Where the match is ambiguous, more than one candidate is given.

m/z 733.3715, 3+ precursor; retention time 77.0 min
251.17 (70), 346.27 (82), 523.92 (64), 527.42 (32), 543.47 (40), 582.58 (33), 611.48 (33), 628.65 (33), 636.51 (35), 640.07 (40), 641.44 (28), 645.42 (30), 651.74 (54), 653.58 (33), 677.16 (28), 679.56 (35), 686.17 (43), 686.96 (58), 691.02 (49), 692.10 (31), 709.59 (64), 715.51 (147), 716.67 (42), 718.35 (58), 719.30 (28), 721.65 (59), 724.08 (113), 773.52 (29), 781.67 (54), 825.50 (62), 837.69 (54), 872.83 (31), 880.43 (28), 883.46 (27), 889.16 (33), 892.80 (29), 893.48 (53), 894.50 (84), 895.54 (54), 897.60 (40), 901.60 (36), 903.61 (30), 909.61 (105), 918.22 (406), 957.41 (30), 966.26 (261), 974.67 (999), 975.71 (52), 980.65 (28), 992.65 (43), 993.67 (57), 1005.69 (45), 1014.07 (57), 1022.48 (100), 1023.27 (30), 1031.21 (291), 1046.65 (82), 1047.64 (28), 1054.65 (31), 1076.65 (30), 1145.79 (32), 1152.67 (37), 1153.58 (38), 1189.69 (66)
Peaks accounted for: 251.17 (b2); 346.27 (b3-H2O); 527.42 (b9^2); 645.42 (b11^2); 653.58 (y5); 709.59 (b12^2); 773.52 (b13^2); 825.50 (y13^2); 837.69 (b14^2); 901.60 (b15^2); 909.61 (y7); 918.22 (y15^2); 966.26 (b16^2); 974.67 (y16^2); 1031.21 (y17^2); 1046.65 (y8); 1047.64 (y8 M+1); 1145.79 (y9); 1152.67 (b10)
Likeliest peptide: HLLGQMMNQVHQQQQELK(+8) - 99%
Calculated monoisotopic mass: 2197.0976 Da; Bond coverage: 12 of 17; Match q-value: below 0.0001; Residues the ladder does not order: G4-Q5, M6-Q9, L17-K18

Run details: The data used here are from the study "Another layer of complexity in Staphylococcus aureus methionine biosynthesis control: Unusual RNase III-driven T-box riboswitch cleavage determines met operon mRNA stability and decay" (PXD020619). Biological source: Staphylococcus aureus subsp. aureus str. Newman. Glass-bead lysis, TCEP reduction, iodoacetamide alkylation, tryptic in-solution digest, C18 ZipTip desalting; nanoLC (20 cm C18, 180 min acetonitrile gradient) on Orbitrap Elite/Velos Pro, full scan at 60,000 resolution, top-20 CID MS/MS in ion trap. The digestion used trypsin. Fragmentation by CID. The fragment scans are low resolution (about ±0.5 m/z).